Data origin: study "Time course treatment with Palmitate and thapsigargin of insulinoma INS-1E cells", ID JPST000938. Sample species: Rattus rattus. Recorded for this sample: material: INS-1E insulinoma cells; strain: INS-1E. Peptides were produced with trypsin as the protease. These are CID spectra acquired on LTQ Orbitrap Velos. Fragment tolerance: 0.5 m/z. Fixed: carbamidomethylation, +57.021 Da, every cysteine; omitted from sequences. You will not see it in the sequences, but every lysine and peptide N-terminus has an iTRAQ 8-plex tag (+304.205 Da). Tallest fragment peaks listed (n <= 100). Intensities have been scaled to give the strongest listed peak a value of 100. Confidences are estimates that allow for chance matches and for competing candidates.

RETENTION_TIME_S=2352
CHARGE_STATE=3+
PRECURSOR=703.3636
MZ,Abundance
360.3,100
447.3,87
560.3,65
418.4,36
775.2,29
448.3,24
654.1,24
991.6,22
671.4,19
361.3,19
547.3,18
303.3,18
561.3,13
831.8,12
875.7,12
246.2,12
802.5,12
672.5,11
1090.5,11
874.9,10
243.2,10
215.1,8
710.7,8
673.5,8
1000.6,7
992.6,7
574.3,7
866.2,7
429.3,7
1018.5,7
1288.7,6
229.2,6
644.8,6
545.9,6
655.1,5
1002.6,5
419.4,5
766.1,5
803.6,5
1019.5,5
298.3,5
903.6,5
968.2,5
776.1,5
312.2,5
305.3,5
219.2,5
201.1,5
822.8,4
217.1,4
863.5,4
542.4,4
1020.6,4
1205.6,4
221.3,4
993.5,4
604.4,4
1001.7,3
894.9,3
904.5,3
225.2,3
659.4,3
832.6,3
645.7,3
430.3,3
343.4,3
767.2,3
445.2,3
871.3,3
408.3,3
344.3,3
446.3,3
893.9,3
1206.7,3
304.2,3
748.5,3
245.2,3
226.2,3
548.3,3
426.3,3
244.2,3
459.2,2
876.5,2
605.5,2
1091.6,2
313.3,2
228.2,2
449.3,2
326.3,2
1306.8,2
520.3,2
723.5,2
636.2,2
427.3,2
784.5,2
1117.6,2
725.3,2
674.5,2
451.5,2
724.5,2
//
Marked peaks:
- y2-H2O, 228.2
- y2-NH3, 229.2
- y2, 246.2
- y3, 303.3
- y4, 360.3
- y4 M+1, 361.3
- b1, 418.4
- b1 M+1, 419.4
- y5-H2O, 429.3
- y5, 447.3
- y5 M+1, 448.3
- y6-H2O, 542.4
- b2, 547.3
- b2 M+1, 548.3
- y6, 560.3
- y6 M+1, 561.3
- b3, 604.4
- b10^2, 654.1
- y7-H2O, 671.4
- b11^2, 710.7
- b5, 748.5
- b12^2, 775.2
- y8-H2O, 784.5
- y8, 802.5
- y8 M+1, 803.6
- b13^2, 831.8
- b6, 863.5
- b14^2, 874.9
- b7, 991.6
- b7 M+1, 992.6
- y10, 1018.5
- y10 M+1, 1019.5
- b8, 1090.5
- b8 M+1, 1091.6
- y11, 1117.6
- b9, 1205.6
- b9 M+1, 1206.7
- b10-H2O, 1288.7
- b10, 1306.8
Candidate: IEGSGDQVDTLELSGGAR
Probability correct: 0.99
Also possible: n/a
Chemical formula: C80[13C]7H146N25[15N]O34; Calculated mass: 2107.0700 Da; Intensity explained: 71%; Bond coverage: 15 of 17; From protein: Dynamin-2 (Dnm2, P39052); Neutral mass: 2107.069 Da; Order taken from the database: S4-G5, A17-R18